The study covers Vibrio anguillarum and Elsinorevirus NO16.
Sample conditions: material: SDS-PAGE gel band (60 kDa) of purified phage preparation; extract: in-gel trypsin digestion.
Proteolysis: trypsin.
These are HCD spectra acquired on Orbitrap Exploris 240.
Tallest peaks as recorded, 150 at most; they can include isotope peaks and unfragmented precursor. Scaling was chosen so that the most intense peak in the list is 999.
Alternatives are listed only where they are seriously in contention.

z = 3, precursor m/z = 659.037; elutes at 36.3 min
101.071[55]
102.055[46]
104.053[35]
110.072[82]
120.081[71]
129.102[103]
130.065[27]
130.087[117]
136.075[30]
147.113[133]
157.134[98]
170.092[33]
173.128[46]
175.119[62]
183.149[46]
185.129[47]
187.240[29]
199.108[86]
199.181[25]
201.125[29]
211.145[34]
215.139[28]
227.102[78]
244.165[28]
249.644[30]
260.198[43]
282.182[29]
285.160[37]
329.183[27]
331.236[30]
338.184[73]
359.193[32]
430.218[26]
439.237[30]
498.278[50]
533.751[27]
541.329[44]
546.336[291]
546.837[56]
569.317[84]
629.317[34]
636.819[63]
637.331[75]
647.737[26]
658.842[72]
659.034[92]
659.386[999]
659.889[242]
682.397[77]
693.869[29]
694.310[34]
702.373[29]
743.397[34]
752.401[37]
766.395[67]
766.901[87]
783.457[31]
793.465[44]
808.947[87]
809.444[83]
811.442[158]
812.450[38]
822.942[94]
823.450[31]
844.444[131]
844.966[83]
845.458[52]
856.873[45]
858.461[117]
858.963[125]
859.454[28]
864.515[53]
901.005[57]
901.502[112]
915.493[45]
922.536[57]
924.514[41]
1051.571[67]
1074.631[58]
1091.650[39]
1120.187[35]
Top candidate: RNVQALEIELQSQLALK + a sodium ion in place of a proton (+21.982 Da) (site open)
Confidence in the match: probable
Other candidates: none found
From protein: Keratin, type I cytoskeletal 10 (KRT10, P13645); Protein positions: 370-386; Measured neutral mass: 1974.089 Da
Fragment annotation: 811.44 (b7), 147.11 (y1), 858.96 (b15^2 M+1), 130.09 (y1-NH3), 858.46 (b15^2), 901.50 (y16-NH3^2), 129.10 (y1-H2O), 822.94 (b14^2), 659.03 (precursor^3), 766.90 (b13^2 M+1), 569.32 (b5), 682.40 (b6), 766.40 (b13^2), 1051.57 (y9), 901.01 (y16-H2O^2), 101.07 (imm Q), 498.28 (b4), 102.06 (imm E), 260.20 (y2), 924.51 (b8), 812.45 (b7 M+1), 285.16 (b5^2), 823.45 (b14^2 M+1), 331.24 (y3), 249.64 (b4^2), 702.37 (b12^2), 329.18 (LQS internal)